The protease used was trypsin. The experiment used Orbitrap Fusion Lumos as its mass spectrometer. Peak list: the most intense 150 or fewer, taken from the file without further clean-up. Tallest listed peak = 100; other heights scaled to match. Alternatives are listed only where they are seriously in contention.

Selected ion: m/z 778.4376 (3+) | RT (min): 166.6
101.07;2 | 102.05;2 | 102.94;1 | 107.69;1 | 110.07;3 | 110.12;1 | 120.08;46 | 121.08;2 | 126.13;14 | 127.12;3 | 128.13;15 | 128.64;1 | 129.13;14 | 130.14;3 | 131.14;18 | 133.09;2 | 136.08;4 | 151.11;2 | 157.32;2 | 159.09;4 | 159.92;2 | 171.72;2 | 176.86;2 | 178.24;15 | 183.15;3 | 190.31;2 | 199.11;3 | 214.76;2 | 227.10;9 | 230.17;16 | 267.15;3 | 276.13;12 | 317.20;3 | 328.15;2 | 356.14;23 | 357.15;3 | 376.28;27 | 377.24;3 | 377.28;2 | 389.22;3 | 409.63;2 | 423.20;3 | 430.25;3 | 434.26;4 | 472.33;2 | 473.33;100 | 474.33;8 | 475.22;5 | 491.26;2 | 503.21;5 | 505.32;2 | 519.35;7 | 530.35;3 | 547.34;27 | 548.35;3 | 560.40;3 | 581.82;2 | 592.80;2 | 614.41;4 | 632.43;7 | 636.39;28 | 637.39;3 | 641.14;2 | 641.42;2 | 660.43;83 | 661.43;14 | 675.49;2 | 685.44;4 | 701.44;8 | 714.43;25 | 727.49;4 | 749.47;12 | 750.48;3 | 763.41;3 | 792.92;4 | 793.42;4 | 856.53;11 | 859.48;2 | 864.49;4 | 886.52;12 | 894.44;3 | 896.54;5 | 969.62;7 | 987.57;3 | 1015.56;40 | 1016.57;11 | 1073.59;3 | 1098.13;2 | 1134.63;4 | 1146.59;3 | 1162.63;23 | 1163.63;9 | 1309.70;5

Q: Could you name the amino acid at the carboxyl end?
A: Lysine (K)

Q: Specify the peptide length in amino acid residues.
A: 15 residues.

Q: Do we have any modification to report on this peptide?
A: Modified: yes (a TMT 6/10/11-plex tag on the N-terminus and a TMT 6/10/11-plex tag on K15).

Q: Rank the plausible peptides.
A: (+229.16)-FGLIPEEFFQFLYPK(+229.16), probability 0.99

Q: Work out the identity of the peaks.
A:
* 376.28 = y1
* 473.33 = y2
* 636.39 = y3
* 749.47 = y4
* 896.54 = y5
* 377.24 = b1
* 434.26 = b2
* 547.34 = b3
* 660.43 = b4
* 886.52 = b6
* 1015.56 = b7
* 1162.63 = b8
* 1309.70 = b9
* 519.35 = a3
* 632.43 = a4
* 987.57 = a7
* 1134.63 = a8
* 199.11 = int(PE-CO)
* 227.10 = int(PE)
* 276.13 = int(FQ)
* 356.14 = int(PEE)
* 389.22 = int(QFL)
* 423.20 = int(FFQ)
* 503.21 = int(PEEF)
* 101.07 = imm Q
* 102.05 = imm E
* 120.08 = imm F
* 136.08 = imm Y
* 230.17 = tag ion
* 126.13 = tag reporter
* 127.12 = tag reporter
* 128.13 = tag reporter
* 129.13 = tag reporter
* 130.14 = tag reporter
* 131.14 = tag reporter
* 121.08 = imm F isotope
* 357.15 = int(PEE) isotope
* 377.28 = y1 isotope
* 474.33 = y2 isotope
* 548.35 = b3 isotope
* 637.39 = y3 isotope
* 661.43 = b4 isotope
* 750.48 = y4 isotope
* 1016.57 = b7 isotope
* 1163.63 = b8 isotope

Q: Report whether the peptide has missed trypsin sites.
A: No missed cleavages.

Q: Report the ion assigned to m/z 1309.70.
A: It is b9 at m/z 1309.70: the first 9 residues (FGLIPEEFF), charge 1+.